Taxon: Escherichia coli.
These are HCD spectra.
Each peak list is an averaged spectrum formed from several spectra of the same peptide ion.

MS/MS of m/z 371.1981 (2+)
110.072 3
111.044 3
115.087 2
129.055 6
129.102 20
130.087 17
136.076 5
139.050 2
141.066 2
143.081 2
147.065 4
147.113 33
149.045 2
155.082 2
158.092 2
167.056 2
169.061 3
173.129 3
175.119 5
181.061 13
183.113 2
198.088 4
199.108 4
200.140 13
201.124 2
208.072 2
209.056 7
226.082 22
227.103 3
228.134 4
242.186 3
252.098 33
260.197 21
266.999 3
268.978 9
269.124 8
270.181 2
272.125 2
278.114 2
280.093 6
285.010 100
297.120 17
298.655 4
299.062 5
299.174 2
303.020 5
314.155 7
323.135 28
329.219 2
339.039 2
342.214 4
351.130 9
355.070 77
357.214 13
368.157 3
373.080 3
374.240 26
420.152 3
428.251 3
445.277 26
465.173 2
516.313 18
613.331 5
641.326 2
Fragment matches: y1 +K at 147.113, y2 +I at 260.197, y3 +N at 374.240, y4 +A at 445.277, y5 +A at 516.313, b2 +E[Glu->pyro-Glu]N at 226.082, b3 +A at 297.120, b4 +A at 368.157, y1-H2O at 129.102, y1-NH3 at 130.087, y2-H2O at 242.186, y3-NH3 at 357.214, y4-NH3 at 428.251, y6-NH3 at 613.331, b2-H2O at 208.072, b2-NH3 at 209.056, b3-NH3 at 280.093, b4-NH3 at 351.130, b5-NH3 at 465.173, a2 at 198.088, a3 at 269.124, internal ANI at 299.174
Likeliest peptide: E[Glu->pyro-Glu]NAANIK (confident, 99%)
Mods: cyclisation to pyroglutamate on E1
Matched intensity: 41%
Backbone bonds with an ion: 5 of 6
Taxon: Escherichia coli
Order not fixed by the main ion series: E1-N2